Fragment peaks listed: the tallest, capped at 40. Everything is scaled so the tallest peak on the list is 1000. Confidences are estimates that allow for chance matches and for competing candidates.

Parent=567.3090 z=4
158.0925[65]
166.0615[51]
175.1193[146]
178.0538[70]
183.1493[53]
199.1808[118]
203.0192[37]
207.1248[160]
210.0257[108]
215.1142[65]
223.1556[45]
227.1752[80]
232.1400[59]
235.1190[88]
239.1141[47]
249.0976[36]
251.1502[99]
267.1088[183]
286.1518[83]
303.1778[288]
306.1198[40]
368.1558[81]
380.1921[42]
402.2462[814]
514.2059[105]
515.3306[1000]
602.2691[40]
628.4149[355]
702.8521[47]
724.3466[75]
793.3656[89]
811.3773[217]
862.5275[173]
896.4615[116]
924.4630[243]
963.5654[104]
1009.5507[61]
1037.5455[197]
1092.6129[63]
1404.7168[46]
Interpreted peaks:
158.0925	y1-NH3
175.1193	y1
199.1808	IL-CO internal
207.1248	PH-CO internal
215.1142	y2-NH3
223.1556	LH-CO internal
227.1752	IL internal
232.1400	y2
235.1190	PH internal
239.1141	HE-CO internal
249.0976	b4-NH3++
251.1502	LH internal
267.1088	HE internal
286.1518	y3-NH3
303.1778	y3
368.1558	HET internal
380.1921	LHE internal
402.2462	y4
514.2059	b4
515.3306	y5
628.4149	y6
702.8521	b12++
724.3466	b6
793.3656	b7-H2O
811.3773	b7
862.5275	y8
896.4615	a8
924.4630	b8
963.5654	y9
1009.5507	a9
1037.5455	b9
1092.6129	y10
Best hit: C(pyrocam)DVRPISILHETPHLLVAGR [moderate, 70%]
Observed mass: 2265.207 Da

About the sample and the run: Species in the dataset: Leishmania tarentolae and Trypanosoma cruzi cruzi. Enzyme: trypsin. MS/MS on Q Exactive, fragmentation by HCD.